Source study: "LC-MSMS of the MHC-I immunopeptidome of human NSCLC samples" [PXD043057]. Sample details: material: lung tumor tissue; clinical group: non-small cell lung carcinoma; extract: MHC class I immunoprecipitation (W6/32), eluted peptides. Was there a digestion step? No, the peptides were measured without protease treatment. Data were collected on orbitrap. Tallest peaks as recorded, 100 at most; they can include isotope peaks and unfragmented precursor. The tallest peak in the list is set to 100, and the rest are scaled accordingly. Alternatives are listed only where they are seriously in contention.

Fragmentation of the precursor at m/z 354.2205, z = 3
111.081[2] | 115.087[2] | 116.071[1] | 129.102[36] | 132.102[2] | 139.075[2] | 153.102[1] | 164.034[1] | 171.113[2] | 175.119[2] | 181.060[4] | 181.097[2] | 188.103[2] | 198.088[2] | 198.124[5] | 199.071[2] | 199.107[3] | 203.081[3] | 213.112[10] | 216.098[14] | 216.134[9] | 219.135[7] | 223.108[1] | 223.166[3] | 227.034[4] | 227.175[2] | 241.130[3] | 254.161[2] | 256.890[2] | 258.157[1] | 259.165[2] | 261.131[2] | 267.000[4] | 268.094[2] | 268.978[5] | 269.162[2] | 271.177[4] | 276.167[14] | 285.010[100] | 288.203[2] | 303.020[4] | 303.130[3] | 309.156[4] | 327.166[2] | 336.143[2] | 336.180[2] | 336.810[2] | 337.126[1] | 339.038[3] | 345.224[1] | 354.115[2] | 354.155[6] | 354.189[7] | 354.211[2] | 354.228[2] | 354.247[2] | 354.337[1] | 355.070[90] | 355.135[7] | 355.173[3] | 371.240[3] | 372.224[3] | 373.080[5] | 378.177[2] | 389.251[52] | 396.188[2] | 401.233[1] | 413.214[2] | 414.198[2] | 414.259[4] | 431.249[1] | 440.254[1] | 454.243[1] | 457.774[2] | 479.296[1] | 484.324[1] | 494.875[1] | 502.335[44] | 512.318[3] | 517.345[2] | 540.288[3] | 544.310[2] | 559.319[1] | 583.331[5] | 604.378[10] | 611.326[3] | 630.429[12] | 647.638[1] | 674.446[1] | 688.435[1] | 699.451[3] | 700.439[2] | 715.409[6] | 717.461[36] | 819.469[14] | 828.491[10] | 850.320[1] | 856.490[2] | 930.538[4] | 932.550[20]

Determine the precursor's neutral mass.
1059.640 Da, found by subtracting 1.00728 from the m/z and multiplying the difference by 3.

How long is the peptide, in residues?
Its length is 9 residues.

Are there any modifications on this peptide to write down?
No, none.

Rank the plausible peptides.
KSQSKITRL, probability 99%

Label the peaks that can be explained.
132.102 y1+, 198.124 b2-H2O+, 199.107 b2-NH3+, 216.134 b2+, 271.177 y2-NH3+, 288.203 y2+, 303.130 SQS internal, 327.166 b3-NH3+, 371.240 y3-H2O+, 372.224 y3-NH3+, 389.251 y3+, 413.214 b4-H2O+, 414.198 b4-NH3+, 414.259 y7-H2O++, 457.774 y8-H2O++, 484.324 y4-H2O+, 502.335 y4+, 559.319 b5+, 630.429 y5+, 699.451 y6-H2O+, 700.439 y6-NH3+, 717.461 y6+, 828.491 y7-NH3+, 932.550 y8+

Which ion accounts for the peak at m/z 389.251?
Ion y3+ is the peak at m/z 389.251: the last 3 residues (TRL), charge 1+.

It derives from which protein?
Protein transport protein Sec31A (SEC31A, O94979), residues 620 to 628.

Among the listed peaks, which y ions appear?
y1, y2, y3, y4, y5, y6 and y8.

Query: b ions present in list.
b2 and b5.